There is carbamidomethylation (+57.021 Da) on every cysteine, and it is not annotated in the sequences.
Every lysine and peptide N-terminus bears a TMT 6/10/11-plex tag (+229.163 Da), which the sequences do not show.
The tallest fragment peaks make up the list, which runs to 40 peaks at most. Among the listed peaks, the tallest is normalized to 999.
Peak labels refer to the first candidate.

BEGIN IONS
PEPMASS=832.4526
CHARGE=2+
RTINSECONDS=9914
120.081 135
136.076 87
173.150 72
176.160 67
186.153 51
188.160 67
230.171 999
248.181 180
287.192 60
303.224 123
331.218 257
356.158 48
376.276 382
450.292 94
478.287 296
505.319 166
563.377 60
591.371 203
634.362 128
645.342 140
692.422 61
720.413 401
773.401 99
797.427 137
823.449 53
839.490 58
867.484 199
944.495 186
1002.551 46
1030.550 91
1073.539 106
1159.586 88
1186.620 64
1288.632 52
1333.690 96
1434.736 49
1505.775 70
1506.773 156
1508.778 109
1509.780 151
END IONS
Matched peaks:
- imm F, 120.081
- imm Y, 136.076
- tag ion, 230.171
- a_1, 303.224
- b_1, 331.218
- y_1, 376.276
- a_2, 450.292
- b_2, 478.287
- y_2, 505.319
- a_3, 563.377
- b_3, 591.371
- y_3, 634.362
- a_4, 692.422
- b_4, 720.413
- y_4, 797.427
- prec-H2O²⁺, 823.449
- a_5, 839.490
- b_5, 867.484
- y_5, 944.495
- a_6, 1002.551
- b_6, 1030.550
- y_6, 1073.539
- b_7, 1159.586
- y_7, 1186.620
- b_8, 1288.632
- y_8, 1333.690
Candidate: TFLEFYEEK
Reliability: 99%
Close rivals: n/a
Chemical formula: C74[13C]8H120N12[15N]2O22
Calculated mass: 1662.8911 Da
Precursor error: -0.3 ppm
Cleavages seen: 8 of 8
Protein: mRNA cap guanine-N(7) methyltransferase (RNMT, O43148)
Protein positions: 394-402
Species: Homo sapiens
Neutral mass: 1662.891 Da
Order taken from the database: none

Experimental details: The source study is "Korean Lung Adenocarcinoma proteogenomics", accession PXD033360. This one is from Homo sapiens. The sample: material: lung tissue; clinical group: never-smoker lung adenocarcinoma without EGFR or ALK alteration; extract: tryptic peptides, high-pH reversed-phase fraction, global proteome; fraction: 21. Digested with trypsin. Which instrument and fragmentation? Q Exactive and HCD.